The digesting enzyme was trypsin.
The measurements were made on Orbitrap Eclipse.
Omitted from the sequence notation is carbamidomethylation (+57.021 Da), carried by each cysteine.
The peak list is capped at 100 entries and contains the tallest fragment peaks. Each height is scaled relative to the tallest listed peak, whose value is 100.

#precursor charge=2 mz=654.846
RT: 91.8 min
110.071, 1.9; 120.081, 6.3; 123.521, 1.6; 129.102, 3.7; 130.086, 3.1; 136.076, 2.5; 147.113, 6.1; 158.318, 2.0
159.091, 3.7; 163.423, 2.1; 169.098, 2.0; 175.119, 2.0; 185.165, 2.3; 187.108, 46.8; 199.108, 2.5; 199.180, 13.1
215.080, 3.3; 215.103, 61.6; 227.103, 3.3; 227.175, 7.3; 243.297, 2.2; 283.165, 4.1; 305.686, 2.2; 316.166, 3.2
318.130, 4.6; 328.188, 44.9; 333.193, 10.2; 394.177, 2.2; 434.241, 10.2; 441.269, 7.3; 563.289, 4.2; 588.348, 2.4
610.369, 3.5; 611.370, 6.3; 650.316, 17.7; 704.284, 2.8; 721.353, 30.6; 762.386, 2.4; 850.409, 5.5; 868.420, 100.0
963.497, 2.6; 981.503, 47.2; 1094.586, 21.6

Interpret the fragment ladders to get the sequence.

Converting the precursor at m/z 654.846 (2+) to neutral mass gives 1307.677 Da.

y ladder, starting at 19.018 for water plus a proton, read from the C-terminus:
y1 147.113: +128.095 = K
y2 333.193: +186.080 = W
y3 434.241: +101.048 = T
y4 563.289: +129.048 = E
y5 650.316: +87.027 = S
y6 721.353: +71.037 = A
y7 868.420: +147.067 = F
y8 981.503: +113.083 = L/I
y9 1094.586: +113.083 = L/I
Remainder from the last y ion to MH+: 214.10 = possibly D + V

b ladder (N-terminus first), start = proton (1.007):
b2 215.103: +214.096 = possibly D + V
b3 328.188: +113.085 = L/I
b4 441.269: +113.081 = L/I

Combined: <gap 214.096>LLFASETWK. These steps give only the mass of each gap. Each L may be isoleucine.

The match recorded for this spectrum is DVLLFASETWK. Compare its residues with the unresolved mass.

Gap 214.096 -> DV (214.095)
Its calculated mass is 1307.676 Da, and the precursor gives 1307.677.

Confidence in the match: 0.99
Marked peaks:
| m/z | ion |
|---|---|
| 147.113 | y_1 |
| 333.193 | y_2 |
| 434.241 | y_3 |
| 563.289 | y_4 |
| 650.316 | y_5 |
| 721.353 | y_6 |
| 868.420 | y_7 |
| 981.503 | y_8 |
| 1094.586 | y_9 |
| 215.103 | b_2 |
| 328.188 | b_3 |
| 441.269 | b_4 |
| 129.102 | y_1-18 |
| 130.086 | y_1-17 |
| 316.166 | y_2-17 |
| 850.409 | y_7-18 |
| 963.497 | y_8-18 |
| 187.108 | a_2 |
| 199.180 | internal-LL-28 |
| 227.175 | internal-LL |
| 318.130 | internal-SET |
| 120.081 | imm. F |
| 159.091 | imm. W |